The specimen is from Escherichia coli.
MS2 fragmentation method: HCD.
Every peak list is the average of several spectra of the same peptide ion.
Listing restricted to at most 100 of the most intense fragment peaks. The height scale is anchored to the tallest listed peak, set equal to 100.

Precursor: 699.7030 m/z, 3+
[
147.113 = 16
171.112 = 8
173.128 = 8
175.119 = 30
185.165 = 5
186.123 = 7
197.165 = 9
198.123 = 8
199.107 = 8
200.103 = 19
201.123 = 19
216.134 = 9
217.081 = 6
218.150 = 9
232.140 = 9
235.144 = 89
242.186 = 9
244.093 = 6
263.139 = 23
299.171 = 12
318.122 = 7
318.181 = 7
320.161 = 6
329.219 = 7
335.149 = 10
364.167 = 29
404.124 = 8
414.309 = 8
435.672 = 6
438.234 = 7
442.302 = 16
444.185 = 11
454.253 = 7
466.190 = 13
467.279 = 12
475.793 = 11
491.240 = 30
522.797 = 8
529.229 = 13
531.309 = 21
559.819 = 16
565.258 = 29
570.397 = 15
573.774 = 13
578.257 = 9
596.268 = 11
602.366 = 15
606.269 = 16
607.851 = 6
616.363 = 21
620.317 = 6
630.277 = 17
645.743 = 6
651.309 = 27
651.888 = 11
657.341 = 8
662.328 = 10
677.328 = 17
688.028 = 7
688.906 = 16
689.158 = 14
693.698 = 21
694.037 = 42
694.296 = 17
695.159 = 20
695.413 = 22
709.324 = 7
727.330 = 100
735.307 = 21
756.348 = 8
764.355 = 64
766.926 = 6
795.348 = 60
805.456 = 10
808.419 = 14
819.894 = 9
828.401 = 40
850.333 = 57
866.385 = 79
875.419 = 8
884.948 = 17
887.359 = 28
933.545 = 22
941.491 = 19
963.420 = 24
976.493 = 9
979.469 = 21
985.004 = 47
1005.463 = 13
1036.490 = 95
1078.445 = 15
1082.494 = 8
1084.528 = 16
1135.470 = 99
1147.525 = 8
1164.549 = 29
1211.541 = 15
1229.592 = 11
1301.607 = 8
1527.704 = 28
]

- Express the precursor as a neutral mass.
  Applying (m/z − 1.00728) × 3 yields 2096.087 Da.

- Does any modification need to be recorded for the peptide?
  Yes. To report: carbamidomethylation on C17.

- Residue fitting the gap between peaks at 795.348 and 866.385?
  Delta = 71.037; match: alanine (A) (residue mass 71.037).

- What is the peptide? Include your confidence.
  KSLLKPEHQGLATEVMC[Carbamidomethyl]R [0.99]

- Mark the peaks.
  171.112: int(GL) | 173.128: int(SL-CO) | 175.119: y1 | 198.123: b2-H2O | 199.107: b2-NH3 | 201.123: int(SL) | 216.134: b2 | 242.186: int(LK) | 299.171: int(QGL) | 318.122: y2-NH3 | 329.219: b3 | 335.149: y2 | 364.167: int(PEH) | 414.309: a4 | 442.302: b4 | 466.190: y3 | 467.279: b8²⁺ | 522.797: b9-NH3²⁺ | 531.309: b9²⁺ | 559.819: b10²⁺ | 565.258: y4 | 570.397: b5 | 573.774: y10-H2O²⁺ | 607.851: b11-NH3²⁺ | 616.363: b11²⁺ | 651.309: y11²⁺ | 662.328: int(PEHQGL) | 693.698: p-H2O³⁺ | 694.037: p-H2O³⁺ 13C | 694.296: y5 | 764.355: y13²⁺ | 766.926: b14²⁺ | 795.348: y6 | 819.894: y14-NH3²⁺ | 828.401: y14²⁺ | 866.385: y7 | 884.948: y15²⁺ | 933.545: b8 | 941.491: y16²⁺ | 976.493: y17-NH3²⁺ | 979.469: y8 | 985.004: y17²⁺ | 1036.490: y9 | 1147.525: y10-NH3 | 1164.549: y10 | 1301.607: y11 | 1527.704: y13

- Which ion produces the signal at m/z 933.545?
  The signal at m/z 933.545 is annotated b8: the first 8 residues (KSLLKPEH), charge 1+.